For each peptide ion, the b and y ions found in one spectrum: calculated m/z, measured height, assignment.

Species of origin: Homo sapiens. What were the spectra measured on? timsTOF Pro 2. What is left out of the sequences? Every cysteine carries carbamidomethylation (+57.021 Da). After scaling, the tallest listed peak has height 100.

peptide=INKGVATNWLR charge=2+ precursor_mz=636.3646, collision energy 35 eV
mz:288.203 ab:19 = y2 / mz:356.229 ab:22 = b3 / mz:512.319 ab:32 = b5 / mz:583.356 ab:45 = b6 / mz:588.325 ab:56 = y4 /
mz:689.373 ab:54 = y5 / mz:760.410 ab:40 = y6 / mz:859.478 ab:47 = y7 / mz:916.500 ab:100 = y8 / mz:984.526 ab:26 = b9 /
mz:1044.595 ab:26 = y9 / mz:1158.638 ab:30 = y10

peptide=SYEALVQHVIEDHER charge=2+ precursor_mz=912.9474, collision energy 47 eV
mz:441.220 ab:84 = y3 / mz:451.182 ab:28 = b4 / mz:564.266 ab:100 = b5 / mz:663.335 ab:30 = b6 / mz:798.374 ab:76 = y6 /
mz:897.442 ab:41 = y7 / mz:1162.560 ab:86 = y9

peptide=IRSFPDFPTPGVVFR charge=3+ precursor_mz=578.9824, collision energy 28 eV
mz:337.703 ab:64 = y6(2+) / mz:421.256 ab:47 = y3 / mz:432.224 ab:60 = b7(2+) / mz:480.751 ab:41 = b8(2+) / mz:504.293 ab:45 = b4 /
mz:520.324 ab:12 = y4 / mz:577.346 ab:100 = y5 / mz:674.398 ab:81 = y6 / mz:716.373 ab:59 = b6 / mz:775.446 ab:25 = y7 /
mz:863.441 ab:97 = b7 / mz:872.499 ab:67 = y8 / mz:1019.567 ab:25 = y9 / mz:1061.542 ab:51 = b9

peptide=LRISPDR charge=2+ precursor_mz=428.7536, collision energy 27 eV
mz:383.277 ab:33 = b3 / mz:387.199 ab:23 = y3 / mz:470.309 ab:48 = b4 / mz:474.231 ab:37 = y4 / mz:587.315 ab:56 = y5 /
mz:682.388 ab:100 = b6

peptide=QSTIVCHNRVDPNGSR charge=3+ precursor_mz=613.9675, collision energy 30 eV
mz:216.098 ab:46 = b2 / mz:530.268 ab:100 = y5 / mz:655.817 ab:45 = b11(2+) / mz:656.302 ab:60 = y11(2+) / mz:705.836 ab:66 = y12(2+) /
mz:762.378 ab:65 = y13(2+) / mz:812.902 ab:51 = y14(2+) / mz:856.418 ab:76 = y15(2+) / mz:1096.532 ab:51 = b9

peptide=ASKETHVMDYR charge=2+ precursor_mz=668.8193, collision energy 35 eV
mz:287.171 ab:51 = b3 / mz:338.182 ab:100 = y2 / mz:416.214 ab:35 = b4 / mz:517.262 ab:24 = b5 / mz:584.250 ab:50 = y4 /
mz:654.321 ab:38 = b6 / mz:683.318 ab:46 = y5 / mz:753.389 ab:42 = b7 / mz:820.377 ab:41 = y6 / mz:884.429 ab:31 = b8 /
mz:921.425 ab:29 = y7 / mz:999.456 ab:80 = b9 / mz:1050.467 ab:60 = y8 / mz:1162.520 ab:30 = b10 / mz:1178.562 ab:19 = y9

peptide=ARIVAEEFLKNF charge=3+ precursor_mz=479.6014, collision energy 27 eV
mz:440.298 ab:100 = b4 / mz:511.335 ab:59 = b5 / mz:521.308 ab:33 = y4 / mz:640.378 ab:54 = b6 / mz:668.377 ab:55 = y5 /
mz:769.420 ab:33 = b7 / mz:797.419 ab:43 = y6

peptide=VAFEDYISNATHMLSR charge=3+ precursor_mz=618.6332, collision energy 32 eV
mz:318.181 ab:57 = b3 / mz:447.224 ab:73 = b4 / mz:506.276 ab:53 = y4 / mz:565.293 ab:56 = y10(2+) / mz:643.334 ab:35 = y5 /
mz:646.824 ab:59 = y11(2+) / mz:704.338 ab:100 = y12(2+) / mz:744.382 ab:76 = y6 / mz:768.859 ab:92 = y13(2+) / mz:815.419 ab:59 = y7 /
mz:838.398 ab:49 = b7 / mz:842.393 ab:9 = y14(2+) / mz:877.912 ab:75 = y15(2+) / mz:929.462 ab:53 = y8 / mz:1016.494 ab:63 = y9 /
mz:1129.578 ab:43 = y10 / mz:1407.669 ab:41 = y12

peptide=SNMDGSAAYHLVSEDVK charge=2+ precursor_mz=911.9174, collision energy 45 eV
mz:246.181 ab:59 = y2 / mz:333.123 ab:32 = b3 / mz:448.150 ab:60 = b4 / mz:505.171 ab:63 = b5 / mz:577.283 ab:76 = y5 /
mz:592.203 ab:79 = b6 / mz:663.240 ab:78 = b7 / mz:676.351 ab:84 = y6 / mz:734.277 ab:80 = b8 / mz:789.435 ab:61 = y7 /
mz:897.341 ab:61 = b9 / mz:926.494 ab:56 = y8 / mz:1034.400 ab:28 = b10 / mz:1089.557 ab:91 = y9 / mz:1147.484 ab:62 = b11 /
mz:1160.595 ab:45 = y10 / mz:1231.632 ab:49 = y11 / mz:1246.552 ab:11 = b12 / mz:1318.664 ab:61 = y12 / mz:1333.584 ab:100 = b13 /
mz:1375.685 ab:80 = y13 / mz:1490.712 ab:32 = y14 / mz:1577.654 ab:44 = b15 / mz:1676.722 ab:49 = b16